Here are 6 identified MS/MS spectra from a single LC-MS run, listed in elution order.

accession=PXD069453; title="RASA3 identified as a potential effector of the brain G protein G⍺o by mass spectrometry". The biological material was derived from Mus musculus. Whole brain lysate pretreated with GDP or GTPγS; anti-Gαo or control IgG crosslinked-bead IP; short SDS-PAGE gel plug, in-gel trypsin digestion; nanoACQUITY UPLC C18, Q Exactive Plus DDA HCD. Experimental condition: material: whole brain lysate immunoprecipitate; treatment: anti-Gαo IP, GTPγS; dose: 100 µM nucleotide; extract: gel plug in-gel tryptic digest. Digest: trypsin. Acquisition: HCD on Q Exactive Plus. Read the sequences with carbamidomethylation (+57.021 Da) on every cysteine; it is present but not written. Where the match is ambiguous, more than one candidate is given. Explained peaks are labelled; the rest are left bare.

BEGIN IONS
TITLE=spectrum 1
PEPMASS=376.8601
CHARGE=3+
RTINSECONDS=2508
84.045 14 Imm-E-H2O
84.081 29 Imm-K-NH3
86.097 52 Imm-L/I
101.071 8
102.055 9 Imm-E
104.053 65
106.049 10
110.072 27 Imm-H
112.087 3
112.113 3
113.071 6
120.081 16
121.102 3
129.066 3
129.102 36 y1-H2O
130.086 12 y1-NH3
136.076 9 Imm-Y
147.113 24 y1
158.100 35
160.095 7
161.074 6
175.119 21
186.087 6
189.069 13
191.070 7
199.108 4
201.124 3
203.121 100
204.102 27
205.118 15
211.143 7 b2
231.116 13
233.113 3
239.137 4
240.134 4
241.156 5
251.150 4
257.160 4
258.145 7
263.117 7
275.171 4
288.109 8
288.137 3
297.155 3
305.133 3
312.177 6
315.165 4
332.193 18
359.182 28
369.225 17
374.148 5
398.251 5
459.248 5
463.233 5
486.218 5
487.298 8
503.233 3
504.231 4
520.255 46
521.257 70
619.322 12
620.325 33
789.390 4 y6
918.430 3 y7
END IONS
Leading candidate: IPENVEHYK - high
Monoisotopic mass: 1127.5611 Da
Apparently also in the isolation window: MVGMGQK (2+), giving b2 231.116, y2 275.171, b3 288.137, y3 332.193, y4 463.233, y5 520.255, y6 619.322

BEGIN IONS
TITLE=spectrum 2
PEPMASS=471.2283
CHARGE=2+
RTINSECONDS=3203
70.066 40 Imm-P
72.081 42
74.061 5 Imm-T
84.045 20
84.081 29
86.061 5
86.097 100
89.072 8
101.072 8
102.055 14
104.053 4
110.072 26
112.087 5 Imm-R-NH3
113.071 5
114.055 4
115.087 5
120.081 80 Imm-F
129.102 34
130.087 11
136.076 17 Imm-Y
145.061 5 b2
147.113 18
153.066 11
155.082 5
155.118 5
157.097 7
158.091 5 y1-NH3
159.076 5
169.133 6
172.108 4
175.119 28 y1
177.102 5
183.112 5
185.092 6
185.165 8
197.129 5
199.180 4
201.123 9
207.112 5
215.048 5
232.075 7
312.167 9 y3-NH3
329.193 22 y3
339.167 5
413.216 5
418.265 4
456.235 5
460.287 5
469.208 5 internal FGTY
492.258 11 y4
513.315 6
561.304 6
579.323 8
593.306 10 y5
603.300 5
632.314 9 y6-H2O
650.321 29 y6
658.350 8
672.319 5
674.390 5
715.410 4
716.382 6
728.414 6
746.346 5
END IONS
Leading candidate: SGFGTYPGR - very high
Monoisotopic mass: 940.4403 Da

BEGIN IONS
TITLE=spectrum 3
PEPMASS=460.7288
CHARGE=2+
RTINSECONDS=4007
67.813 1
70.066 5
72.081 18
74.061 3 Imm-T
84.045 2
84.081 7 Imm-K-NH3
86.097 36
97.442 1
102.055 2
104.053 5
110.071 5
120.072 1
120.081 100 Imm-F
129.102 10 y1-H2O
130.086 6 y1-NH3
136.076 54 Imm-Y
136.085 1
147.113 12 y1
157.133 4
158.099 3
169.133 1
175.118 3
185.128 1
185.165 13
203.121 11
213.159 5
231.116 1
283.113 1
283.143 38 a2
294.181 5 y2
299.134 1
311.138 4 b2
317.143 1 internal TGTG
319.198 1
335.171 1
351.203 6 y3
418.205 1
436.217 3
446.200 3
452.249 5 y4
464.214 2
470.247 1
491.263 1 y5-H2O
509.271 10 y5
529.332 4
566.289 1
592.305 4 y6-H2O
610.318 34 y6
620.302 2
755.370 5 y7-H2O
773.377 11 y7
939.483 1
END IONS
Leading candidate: FYTGTGFK - very high
Monoisotopic mass: 919.4440 Da

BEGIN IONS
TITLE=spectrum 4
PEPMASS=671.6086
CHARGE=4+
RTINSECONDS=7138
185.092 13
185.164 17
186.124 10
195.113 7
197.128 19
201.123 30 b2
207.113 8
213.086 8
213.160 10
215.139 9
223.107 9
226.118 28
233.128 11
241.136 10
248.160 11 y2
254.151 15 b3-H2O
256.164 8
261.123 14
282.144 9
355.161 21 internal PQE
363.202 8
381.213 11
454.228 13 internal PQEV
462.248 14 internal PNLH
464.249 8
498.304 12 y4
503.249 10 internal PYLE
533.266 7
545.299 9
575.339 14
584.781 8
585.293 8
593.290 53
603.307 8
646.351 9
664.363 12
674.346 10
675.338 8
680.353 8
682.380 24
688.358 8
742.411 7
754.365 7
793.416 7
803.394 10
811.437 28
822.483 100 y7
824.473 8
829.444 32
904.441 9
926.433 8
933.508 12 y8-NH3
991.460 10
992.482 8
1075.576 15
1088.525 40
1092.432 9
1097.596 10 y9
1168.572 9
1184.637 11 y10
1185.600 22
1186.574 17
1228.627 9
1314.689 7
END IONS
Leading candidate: LSASPQEVGKPYLESFQPNLHITK - high
Monoisotopic mass: 2682.4017 Da

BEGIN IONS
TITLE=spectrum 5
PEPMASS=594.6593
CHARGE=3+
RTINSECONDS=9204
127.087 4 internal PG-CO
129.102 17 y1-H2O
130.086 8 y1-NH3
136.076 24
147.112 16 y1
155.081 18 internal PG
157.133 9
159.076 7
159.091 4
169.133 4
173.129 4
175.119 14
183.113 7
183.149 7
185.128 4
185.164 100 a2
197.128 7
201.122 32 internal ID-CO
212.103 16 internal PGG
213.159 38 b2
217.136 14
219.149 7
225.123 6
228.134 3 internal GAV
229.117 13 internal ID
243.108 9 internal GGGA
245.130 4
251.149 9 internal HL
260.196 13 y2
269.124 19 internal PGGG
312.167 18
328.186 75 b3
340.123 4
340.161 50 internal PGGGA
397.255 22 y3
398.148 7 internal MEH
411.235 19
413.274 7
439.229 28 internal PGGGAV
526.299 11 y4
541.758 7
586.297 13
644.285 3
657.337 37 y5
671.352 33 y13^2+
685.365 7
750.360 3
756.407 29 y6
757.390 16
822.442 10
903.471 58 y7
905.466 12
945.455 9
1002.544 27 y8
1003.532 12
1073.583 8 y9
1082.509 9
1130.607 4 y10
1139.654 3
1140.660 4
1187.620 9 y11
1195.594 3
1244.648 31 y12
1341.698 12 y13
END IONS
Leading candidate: VIDLPGGGAVFVMEHLK - very high
Monoisotopic mass: 1780.9546 Da

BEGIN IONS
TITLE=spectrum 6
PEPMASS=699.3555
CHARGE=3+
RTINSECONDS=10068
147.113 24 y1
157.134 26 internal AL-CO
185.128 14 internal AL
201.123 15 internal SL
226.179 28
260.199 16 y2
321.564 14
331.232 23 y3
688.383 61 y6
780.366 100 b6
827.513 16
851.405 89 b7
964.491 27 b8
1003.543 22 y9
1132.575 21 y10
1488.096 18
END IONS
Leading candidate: FRDFVDALEDSLEEVALK - high
Monoisotopic mass: 2095.0474 Da